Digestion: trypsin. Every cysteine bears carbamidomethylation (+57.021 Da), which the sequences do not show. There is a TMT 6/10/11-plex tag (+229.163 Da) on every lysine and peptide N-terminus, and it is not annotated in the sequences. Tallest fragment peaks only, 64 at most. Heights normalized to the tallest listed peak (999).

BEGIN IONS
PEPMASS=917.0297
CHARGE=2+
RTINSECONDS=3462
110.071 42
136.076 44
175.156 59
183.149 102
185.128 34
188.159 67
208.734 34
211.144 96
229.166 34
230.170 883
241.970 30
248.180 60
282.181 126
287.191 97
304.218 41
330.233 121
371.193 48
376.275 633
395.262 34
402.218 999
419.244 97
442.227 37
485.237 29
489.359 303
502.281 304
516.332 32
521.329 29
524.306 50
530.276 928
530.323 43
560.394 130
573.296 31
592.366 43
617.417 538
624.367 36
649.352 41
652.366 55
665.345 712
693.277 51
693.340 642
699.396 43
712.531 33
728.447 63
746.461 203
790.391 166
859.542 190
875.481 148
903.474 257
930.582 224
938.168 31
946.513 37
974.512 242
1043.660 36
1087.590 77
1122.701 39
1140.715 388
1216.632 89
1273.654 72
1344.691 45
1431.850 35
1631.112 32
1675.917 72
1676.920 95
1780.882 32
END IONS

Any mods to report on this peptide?
No, none.

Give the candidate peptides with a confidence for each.
GDQYPIALEGALK [99%]

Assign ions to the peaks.
* 136.076 = imm Y
* 183.149 = PI-CO internal
* 185.128 = IA internal
* 211.144 = PI internal
* 230.170 = intact tag
* 282.181 = PIA internal
* 287.191 = b1
* 371.193 = ALEG internal
* 376.275 = y1
* 395.262 = PIAL internal
* 402.218 = b2
* 489.359 = y2
* 502.281 = a3
* 524.306 = PIALE internal
* 530.276 = b3
* 560.394 = y3
* 617.417 = y4
* 665.345 = a4
* 693.340 = b4
* 728.447 = y5-H2O
* 746.461 = y5
* 790.391 = b5
* 859.542 = y6
* 875.481 = a6
* 903.474 = b6
* 930.582 = y7
* 946.513 = a7
* 974.512 = b7
* 1043.660 = y8
* 1087.590 = b8
* 1122.701 = y9-H2O
* 1140.715 = y9
* 1216.632 = b9
* 1273.654 = b10
* 1344.691 = b11
* 1431.850 = y11